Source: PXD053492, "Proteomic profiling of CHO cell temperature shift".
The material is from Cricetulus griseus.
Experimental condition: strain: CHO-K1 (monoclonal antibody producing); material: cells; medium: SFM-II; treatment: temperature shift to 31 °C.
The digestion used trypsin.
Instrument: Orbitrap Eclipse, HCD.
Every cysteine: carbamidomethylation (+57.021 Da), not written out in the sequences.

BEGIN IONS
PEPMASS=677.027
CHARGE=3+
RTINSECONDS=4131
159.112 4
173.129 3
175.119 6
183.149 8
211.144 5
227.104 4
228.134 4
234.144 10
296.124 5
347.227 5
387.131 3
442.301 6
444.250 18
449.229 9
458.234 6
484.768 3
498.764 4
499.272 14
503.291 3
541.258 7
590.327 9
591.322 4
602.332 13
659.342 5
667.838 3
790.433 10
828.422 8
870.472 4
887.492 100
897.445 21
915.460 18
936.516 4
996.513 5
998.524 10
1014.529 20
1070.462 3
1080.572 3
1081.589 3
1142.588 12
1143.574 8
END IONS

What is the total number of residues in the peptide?
18 residues.

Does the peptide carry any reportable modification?
None to report.

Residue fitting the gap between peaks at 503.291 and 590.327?
Peak-to-peak difference 87.036; matches serine (S), residue mass 87.032.

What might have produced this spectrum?
KLTVCPESVQPLSSQSLR
Estimated confidence: firm

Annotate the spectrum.
y(1) = 175.119, y(4) = 503.291, y(5) = 590.327, y(7) = 790.433, y(8) = 887.492, y(8)++ = 444.250, b(4) = 442.301, b(5) = 602.332, b(7) = 828.422, b(8) = 915.460, b(8)++ = 458.234, b(9) = 1014.529, b(10) = 1142.588, y(6)-H2O = 659.342, y(8)-NH3 = 870.472, y(9)-NH3 = 998.524, y(9)-H2O++ = 499.272, b(8)-H2O = 897.445, b(8)-H2O++ = 449.229, b(9)-H2O = 996.513, b(9)-H2O++ = 498.764, PL-CO internal = 183.149, PL internal = 211.144, PE internal = 227.104, VQ internal = 228.134, CPE internal = 387.131, PESVQ internal = 541.258

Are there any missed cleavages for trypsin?
It contains 1, located after K1.

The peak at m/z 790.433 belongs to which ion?
The annotation at m/z 790.433 is y(7), which stands for the last 7 residues (LSSQSLR), charge 1+.